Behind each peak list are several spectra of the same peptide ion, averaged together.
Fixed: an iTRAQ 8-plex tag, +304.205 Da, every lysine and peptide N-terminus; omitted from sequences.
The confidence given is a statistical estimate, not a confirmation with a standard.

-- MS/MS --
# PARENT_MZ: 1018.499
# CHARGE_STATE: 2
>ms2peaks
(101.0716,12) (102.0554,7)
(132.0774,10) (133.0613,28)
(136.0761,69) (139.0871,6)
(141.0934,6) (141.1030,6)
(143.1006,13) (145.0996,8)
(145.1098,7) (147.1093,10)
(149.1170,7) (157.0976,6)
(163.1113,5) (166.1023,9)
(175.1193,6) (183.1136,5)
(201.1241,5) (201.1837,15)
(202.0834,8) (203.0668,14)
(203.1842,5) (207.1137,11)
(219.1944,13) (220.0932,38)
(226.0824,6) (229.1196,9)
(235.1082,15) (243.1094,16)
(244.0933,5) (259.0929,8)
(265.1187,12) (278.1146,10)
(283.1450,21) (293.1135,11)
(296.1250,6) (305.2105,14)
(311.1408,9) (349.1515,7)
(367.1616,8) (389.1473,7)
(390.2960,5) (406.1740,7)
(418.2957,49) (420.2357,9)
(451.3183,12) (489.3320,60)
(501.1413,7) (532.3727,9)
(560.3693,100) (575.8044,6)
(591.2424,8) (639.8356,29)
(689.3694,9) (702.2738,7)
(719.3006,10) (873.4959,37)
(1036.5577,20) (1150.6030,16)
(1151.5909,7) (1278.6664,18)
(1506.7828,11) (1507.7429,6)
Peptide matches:
1. LAAPSEYNQVEYFSN (0.99)
Modifications: only the fixed ones
Theoretical neutral mass: 2034.9841 Da
Explained intensity: 73%
Protein match: Cytochrome bo(3) ubiquinol oxidase subunit 2 (cyoA, P0ABJ1)
Location: 254-268
Protein's organism: Escherichia coli
Residues the ladder does not order: P4-E6, V10-E11
Ions assigned:
mz,ion
101.0716,Q immonium
102.0554,E immonium
133.0613,y1
136.0761,Y immonium
201.1241,int VE-CO
202.0834,y2-H2O
203.0668,y2-NH3
207.1137,int FS-CO
220.0932,y2
229.1196,int VE
235.1082,int FS
243.1094,int NQ
265.1187,int EY-CO
278.1146,int YN
283.1450,int YF-CO
293.1135,int EY
305.2105,whole tag
311.1408,int YF
349.1515,y3-H2O
367.1616,y3
390.2960,a1
406.1740,int YNQ
418.2957,b1
489.3320,b2
532.3727,a3
560.3693,b3
591.2424,int PSEYN
719.3006,int PSEYNQ
873.4959,b6
1036.5577,b7
1150.6030,b8
1151.5909,b8 iso1
1278.6664,b9
1506.7828,b11

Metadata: This one is from Escherichia coli. Fragmented by HCD.